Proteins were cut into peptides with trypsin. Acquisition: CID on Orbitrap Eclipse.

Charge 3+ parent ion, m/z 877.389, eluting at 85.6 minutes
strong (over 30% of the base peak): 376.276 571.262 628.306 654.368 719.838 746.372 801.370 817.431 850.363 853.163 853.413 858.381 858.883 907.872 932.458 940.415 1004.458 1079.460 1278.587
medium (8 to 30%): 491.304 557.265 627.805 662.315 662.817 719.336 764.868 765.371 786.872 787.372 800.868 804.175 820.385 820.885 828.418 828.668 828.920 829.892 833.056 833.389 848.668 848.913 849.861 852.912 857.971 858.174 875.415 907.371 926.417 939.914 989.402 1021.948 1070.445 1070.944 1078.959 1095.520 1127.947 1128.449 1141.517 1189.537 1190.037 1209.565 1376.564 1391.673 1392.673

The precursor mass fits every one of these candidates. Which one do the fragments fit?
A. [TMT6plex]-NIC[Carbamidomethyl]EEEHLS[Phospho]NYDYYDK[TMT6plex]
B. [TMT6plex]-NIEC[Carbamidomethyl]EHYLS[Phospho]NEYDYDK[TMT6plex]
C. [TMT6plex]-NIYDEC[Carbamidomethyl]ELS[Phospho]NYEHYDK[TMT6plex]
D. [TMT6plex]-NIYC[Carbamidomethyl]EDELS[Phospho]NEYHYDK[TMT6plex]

[TMT6plex]-NIC[Carbamidomethyl]EEEHLS[Phospho]NYDYYDK[TMT6plex], listed as A. Count of matched b and y ions: 17 for A, 9 for B, 5 for C and 5 for D.

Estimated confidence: firm, 99%
Assigned peaks: 376.276 -> y1, 491.304 -> y2, 571.262 -> b7^2+, 627.805 -> b8^2+, 628.306 -> b8^2+ M+1, 654.368 -> y3, 662.315 -> b9-H3PO4^2+, 662.817 -> b9-H3PO4^2+ M+1, 719.336 -> b10-H3PO4^2+, 719.838 -> b10-H3PO4^2+ M+1, 746.372 -> b4, 764.868 -> y10-H3PO4^2+, 765.371 -> y10-H3PO4^2+ M+1, 800.868 -> b11-H3PO4^2+, 801.370 -> b11-H3PO4^2+ M+1, 817.431 -> y4, 849.861 -> b11^2+, 850.363 -> b11^2+ M+1, 858.381 -> b5-NH3, 875.415 -> b5, 907.371 -> b12^2+, 907.872 -> b12^2+ M+1, 932.458 -> y5, 939.914 -> b13-H3PO4^2+, 1004.458 -> b6, 1078.959 -> b15-H3PO4^2+, 1095.520 -> y6, 1127.947 -> b15^2+, 1128.449 -> b15^2+ M+1, 1141.517 -> b7, 1209.565 -> y7, 1278.587 -> y8-H3PO4, 1376.564 -> y8, 1391.673 -> y9-H3PO4, 1392.673 -> y9-H3PO4 M+1